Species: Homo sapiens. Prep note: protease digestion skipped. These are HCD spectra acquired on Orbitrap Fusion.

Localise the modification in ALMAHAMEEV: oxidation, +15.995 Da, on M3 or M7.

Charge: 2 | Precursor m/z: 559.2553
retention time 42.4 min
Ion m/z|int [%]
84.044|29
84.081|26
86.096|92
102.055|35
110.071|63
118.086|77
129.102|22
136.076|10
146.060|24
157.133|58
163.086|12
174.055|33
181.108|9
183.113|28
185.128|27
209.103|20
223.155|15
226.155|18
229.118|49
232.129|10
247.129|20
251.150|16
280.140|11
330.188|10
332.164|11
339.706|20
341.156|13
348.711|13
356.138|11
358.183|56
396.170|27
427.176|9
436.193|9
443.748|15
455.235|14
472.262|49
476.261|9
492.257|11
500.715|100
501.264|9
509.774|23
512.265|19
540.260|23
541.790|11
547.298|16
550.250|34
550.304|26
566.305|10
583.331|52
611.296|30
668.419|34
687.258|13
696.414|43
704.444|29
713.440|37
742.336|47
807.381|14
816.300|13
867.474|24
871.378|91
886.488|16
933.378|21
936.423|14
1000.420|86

Compatible with b3+ at 332.164, b5+ at 540.260 and b6+ at 611.296: M3. Not compatible: M7. Modified at M3: ALM(+15.99)AHAMEEV.

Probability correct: 0.99
Ions assigned:
84.044  imm E-H2O
86.096  imm L/I
102.055  imm E
110.071  imm H
118.086  y1+
157.133  a2+
181.108  int. AH-CO
185.128  b2+
209.103  int. AH
229.118  y2-H2O+
247.129  y2+
280.140  int. AHA
332.164  b3+
356.138  int. M(+15.99)AH
427.176  int. M(+15.99)AHA
436.193  b8++
476.261  b5-CH4SO+
500.715  b9++
512.265  a5+
540.260  b5+
547.298  b6-CH4SO+
550.250  parent-H2O++
611.296  b6+
742.336  b7+
807.381  b8-CH4SO+
871.378  b8+
933.378  y8+
936.423  b9-CH4SO+
1000.420  b9+